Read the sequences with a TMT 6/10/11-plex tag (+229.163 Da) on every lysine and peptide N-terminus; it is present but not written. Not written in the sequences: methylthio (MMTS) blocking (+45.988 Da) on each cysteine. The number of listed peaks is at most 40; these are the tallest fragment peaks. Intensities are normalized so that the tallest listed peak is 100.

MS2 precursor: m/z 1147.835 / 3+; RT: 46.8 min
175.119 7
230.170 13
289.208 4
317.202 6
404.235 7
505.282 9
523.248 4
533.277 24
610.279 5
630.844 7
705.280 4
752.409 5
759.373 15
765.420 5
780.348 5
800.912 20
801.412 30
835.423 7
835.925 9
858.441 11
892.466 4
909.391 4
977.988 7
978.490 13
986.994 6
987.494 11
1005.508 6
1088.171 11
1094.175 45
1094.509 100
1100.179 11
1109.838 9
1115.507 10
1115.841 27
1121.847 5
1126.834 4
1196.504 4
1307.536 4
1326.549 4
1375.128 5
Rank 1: SSEPEVFVRPQDS(+79.97)IGDEASEEM(+15.99)SSSSSSR
Estimated confidence: 65%
Could also be: SSEPEVFVRPQDSIGDEASEEM(+15.99)S(+79.97)SSSSSR 10%; SSEPEVFVRPQDSIGDEAS(+79.97)EEM(+15.99)SSSSSSR 10%
Too few site-determining ions to place the modification firmly.
From protein: Seminal vesicle secretory protein 4 (Svs4, P18419) | Observed mass: 3440.483 Da
Matched peaks for the first candidate:
175.119 7 y1
230.170 13 tag ion
289.208 4 a1
317.202 6 b1
404.235 7 b2
505.282 9 a3
523.248 4 y5
533.277 24 b3
610.279 5 y6
630.844 7 b9 2+
705.280 4 unknown
752.409 5 unknown
759.373 15 b5
765.420 5 unknown
780.348 5 y8-CH4SO
800.912 20 b12 2+
801.412 30 b12 2+ iso1
835.423 7 b13-H3PO4 2+
835.925 9 b13-H3PO4 2+ iso1
858.441 11 b6
892.466 4 unknown
909.391 4 y9-CH4SO
977.988 7 b16-H3PO4 2+
978.490 13 b16-H3PO4 2+ iso1
986.994 6 unknown
987.494 11 b7-H2O
1005.508 6 b7
1088.171 11 unknown
1094.175 45 unknown
1094.509 100 unknown
1100.179 11 unknown
1109.838 9 unknown
1115.507 10 unknown
1115.841 27 unknown
1121.847 5 unknown
1126.834 4 unknown
1196.504 4 y12-CH4SO
1307.536 4 unknown
1326.549 4 unknown
1375.128 5 unknown

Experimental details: Source species: Mus musculus. The sample: strain: C57BL/6J; material: quadriceps muscle; extract: TiO2 phosphopeptide enrichment (acetyl-lysine flow-through); sex: male; mixed groups: young, aged, aged + Corylin, pooled reference. enzyme=trypsin. Mass spectrometer used: Orbitrap Fusion Lumos.